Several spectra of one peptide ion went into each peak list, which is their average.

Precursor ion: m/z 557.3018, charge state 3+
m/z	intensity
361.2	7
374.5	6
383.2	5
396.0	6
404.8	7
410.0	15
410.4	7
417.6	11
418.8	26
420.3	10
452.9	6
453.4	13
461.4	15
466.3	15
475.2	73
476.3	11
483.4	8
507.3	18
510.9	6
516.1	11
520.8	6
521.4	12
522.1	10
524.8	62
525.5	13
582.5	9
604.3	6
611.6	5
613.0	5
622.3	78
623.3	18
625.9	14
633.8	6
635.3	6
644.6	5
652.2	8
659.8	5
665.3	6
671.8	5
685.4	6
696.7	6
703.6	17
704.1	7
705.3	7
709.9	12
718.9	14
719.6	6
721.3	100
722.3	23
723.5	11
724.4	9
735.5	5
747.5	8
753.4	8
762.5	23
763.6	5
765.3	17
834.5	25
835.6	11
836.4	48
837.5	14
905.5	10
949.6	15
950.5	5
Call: NSHLSILAIVDSWSK
Posterior probability: 99%
Modified residues: none | Elemental formula: C75H120N20O23 | Monoisotopic mass: 1668.8835 Da | Intensity explained: 68% | Bonds covered: 8 of 14 | Source protein: Probable prephenate dehydrogenase [NADP(+)] (tyr1, O60078) | Species: Schizosaccharomyces pombe
Ions assigned:
y3 420.3
y4 507.3
y5 622.3
y6 721.3
y6^2+ 361.2
y7 834.5
y8 905.5
y8^2+ 453.4
b7^2+ 383.2
b8 836.4
b8^2+ 418.8
b9 949.6
b9^2+ 475.2
b10^2+ 524.8
b11^2+ 582.5
b12^2+ 625.9
b13^2+ 718.9
b14^2+ 762.5
y5-H2O 604.3
b6-NH3 635.3
b9-H2O^2+ 466.3
b13-H2O^2+ 709.9
y5 isotope 623.3
y6 isotope 722.3
y7 isotope 835.6
b8 isotope 837.5
b9 isotope 950.5

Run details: The sample was prepared from Schizosaccharomyces pombe. Precursors were fragmented using CID. Expect fragment mass errors of up to 0.5 m/z.